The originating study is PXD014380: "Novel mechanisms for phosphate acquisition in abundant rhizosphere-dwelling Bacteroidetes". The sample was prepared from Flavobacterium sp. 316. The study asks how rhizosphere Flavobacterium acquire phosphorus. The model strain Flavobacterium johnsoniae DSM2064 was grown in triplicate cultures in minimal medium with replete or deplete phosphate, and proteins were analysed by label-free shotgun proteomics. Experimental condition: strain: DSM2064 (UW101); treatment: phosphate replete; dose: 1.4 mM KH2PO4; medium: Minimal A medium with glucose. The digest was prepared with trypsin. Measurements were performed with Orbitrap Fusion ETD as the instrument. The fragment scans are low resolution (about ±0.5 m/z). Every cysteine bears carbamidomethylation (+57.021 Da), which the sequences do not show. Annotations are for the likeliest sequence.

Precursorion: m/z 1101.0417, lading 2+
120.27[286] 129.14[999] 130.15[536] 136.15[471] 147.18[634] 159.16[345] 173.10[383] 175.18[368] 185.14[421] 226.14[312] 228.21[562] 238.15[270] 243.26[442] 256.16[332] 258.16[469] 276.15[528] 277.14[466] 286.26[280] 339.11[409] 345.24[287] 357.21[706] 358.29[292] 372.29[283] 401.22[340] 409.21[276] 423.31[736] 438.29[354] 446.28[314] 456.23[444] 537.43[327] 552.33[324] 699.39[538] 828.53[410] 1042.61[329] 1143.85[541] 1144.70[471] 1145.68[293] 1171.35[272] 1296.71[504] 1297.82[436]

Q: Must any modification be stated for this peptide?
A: No.

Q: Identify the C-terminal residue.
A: That is lysine (K).

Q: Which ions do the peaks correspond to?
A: 147.18 -> y(1) | 276.15 -> y(2) | 423.31 -> y(3) | 552.33 -> y(4) | 699.39 -> y(5) | 828.53 -> y(6) | 1042.61 -> y(8) | 173.10 -> b(2) | 129.14 -> y(1)-H2O | 256.16 -> b(3)-H2O | 357.21 -> b(4)-H2O | 456.23 -> b(5)-H2O | 446.28 -> a(5) | 120.27 -> F immonium | 159.16 -> W immonium

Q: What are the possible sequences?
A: ATTTVQNKWETIEFEFEK (99%)

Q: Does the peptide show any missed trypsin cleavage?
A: 1, namely after K8.